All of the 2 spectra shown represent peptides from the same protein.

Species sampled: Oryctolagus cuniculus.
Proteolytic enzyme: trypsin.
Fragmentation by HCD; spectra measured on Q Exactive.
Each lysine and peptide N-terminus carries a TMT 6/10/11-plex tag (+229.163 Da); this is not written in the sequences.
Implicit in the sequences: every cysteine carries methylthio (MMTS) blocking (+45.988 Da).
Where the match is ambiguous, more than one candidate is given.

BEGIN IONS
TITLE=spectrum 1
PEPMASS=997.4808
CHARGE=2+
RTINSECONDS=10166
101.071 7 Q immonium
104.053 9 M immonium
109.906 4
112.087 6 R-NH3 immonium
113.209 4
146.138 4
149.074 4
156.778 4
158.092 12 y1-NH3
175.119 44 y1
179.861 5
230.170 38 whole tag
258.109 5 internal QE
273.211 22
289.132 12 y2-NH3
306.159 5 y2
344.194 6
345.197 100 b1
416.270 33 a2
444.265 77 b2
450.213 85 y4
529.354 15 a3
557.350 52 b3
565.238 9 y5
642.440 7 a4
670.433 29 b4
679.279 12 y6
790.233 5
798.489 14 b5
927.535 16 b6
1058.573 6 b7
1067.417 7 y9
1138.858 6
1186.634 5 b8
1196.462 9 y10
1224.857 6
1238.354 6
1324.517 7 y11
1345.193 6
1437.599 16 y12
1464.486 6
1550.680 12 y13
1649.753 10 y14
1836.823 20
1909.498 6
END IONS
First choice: DVILQEMQENDGSMR (0.99)

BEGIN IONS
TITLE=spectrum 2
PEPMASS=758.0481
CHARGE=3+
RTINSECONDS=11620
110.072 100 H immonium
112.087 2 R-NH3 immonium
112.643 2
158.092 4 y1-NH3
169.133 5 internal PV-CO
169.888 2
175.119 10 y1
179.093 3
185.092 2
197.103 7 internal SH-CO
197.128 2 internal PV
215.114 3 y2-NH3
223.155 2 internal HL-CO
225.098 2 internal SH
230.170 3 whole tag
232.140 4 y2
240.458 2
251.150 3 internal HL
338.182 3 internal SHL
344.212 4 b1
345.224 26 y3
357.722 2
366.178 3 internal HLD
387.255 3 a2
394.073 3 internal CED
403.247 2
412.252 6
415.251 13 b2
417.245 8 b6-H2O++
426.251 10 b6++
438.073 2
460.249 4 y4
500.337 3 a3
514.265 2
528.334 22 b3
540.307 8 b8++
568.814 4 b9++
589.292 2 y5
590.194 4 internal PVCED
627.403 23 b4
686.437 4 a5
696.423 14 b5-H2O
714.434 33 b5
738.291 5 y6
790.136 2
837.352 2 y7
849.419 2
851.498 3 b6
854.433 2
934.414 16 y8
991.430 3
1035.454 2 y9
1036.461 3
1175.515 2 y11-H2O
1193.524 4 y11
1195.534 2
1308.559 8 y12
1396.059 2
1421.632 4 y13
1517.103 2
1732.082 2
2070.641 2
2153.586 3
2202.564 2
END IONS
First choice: NALVSHLDGTTPVCEDIGR (0.99)

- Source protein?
  Cytochrome b-c1 complex subunit 1, mitochondrial (UQCRC1, A0A5F9DIE5).

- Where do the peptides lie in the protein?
  DVILQEMQENDGSMR (166-180), NALVSHLDGTTPVCEDIGR (397-415).

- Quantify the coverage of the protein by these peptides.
  The covered part amounts to 34 of 539 residues (6%).